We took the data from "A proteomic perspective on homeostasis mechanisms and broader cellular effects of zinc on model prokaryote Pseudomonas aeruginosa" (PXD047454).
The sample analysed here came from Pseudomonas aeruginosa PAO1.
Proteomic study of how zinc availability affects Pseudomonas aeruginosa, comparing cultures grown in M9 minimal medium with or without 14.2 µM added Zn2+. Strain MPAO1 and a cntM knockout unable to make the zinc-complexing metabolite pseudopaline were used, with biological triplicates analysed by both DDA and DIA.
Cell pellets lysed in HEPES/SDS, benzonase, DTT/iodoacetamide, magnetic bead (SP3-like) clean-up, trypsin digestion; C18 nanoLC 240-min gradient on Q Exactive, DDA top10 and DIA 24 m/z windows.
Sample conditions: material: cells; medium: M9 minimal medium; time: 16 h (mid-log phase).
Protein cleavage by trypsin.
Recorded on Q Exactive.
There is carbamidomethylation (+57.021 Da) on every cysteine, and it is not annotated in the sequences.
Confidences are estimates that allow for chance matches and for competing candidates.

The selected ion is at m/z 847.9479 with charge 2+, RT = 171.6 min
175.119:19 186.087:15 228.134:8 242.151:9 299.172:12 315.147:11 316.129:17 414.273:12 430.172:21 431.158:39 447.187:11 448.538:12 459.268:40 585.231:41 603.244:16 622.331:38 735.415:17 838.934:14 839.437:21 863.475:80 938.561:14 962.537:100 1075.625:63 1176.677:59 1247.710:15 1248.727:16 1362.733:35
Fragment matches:
| m/z | ion |
|---|---|
| 175.119 | y1 |
| 186.087 | b2 |
| 228.134 | internal-VQ |
| 242.151 | internal-QL |
| 315.147 | b3-H2O |
| 316.129 | b3-NH3 |
| 430.172 | b4-H2O |
| 431.158 | b4-NH3 |
| 459.268 | y4 |
| 603.244 | b6-NH3 |
| 622.331 | y5 |
| 735.415 | y6 |
| 838.934 | precursor-H2O²⁺ |
| 839.437 | precursor-NH3²⁺ |
| 863.475 | y7 |
| 962.537 | y8 |
| 1075.625 | y9 |
| 1176.677 | y10 |
| 1247.710 | y11 |
| 1362.733 | y12 |
Proposed sequence: QGFDATLVQLYGQVR
Confidence in the match: 0.99
Bonds covered: 11 of 14
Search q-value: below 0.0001
Organism: Pseudomonas aeruginosa
Residues whose order the peaks leave open: Q1-G2, G12-V14